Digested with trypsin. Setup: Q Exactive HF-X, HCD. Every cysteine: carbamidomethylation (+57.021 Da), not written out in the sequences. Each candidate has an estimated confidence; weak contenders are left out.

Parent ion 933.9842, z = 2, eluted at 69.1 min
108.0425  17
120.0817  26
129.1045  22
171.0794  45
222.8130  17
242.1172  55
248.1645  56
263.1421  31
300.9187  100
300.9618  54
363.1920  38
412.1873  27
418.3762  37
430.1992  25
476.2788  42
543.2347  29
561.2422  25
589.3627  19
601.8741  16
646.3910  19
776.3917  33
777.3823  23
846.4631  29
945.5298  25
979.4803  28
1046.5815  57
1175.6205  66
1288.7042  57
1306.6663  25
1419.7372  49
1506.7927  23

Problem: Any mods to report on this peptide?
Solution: The answer is no.

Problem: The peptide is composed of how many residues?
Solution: Number of residues: 17.

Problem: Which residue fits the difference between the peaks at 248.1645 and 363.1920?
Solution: Observed 115.0275, residue mass 115.0269, matched to aspartate (D).

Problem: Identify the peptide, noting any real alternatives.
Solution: STATSMLETVQELLDTK, 99%

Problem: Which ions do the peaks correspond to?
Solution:
y_1-H2O: 129.1045
b_2-H2O: 171.0794
b_3-H2O: 242.1172
y_2: 248.1645
y_3: 363.1920
b_5-H2O: 430.1992
y_4: 476.2788
b_6-H2O: 561.2422
y_5: 589.3627
y_7: 846.4631
y_8: 945.5298
y_9: 1046.5815
y_10: 1175.6205
y_11: 1288.7042
y_12: 1419.7372
y_13: 1506.7927

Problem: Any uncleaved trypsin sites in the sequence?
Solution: No, none.

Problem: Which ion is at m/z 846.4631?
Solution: Peak m/z 846.4631 -> y_7: the last 7 residues (QELLDTK), charge 1+.

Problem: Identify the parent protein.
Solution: DNA translocase FtsK (MX635_03805, A0AAW8R980, Carnobacterium divergens), residues 546 to 562 (shared; other genes: 1).

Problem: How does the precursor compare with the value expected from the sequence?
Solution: Error +13.2 ppm vs. calculated m/z 933.9719.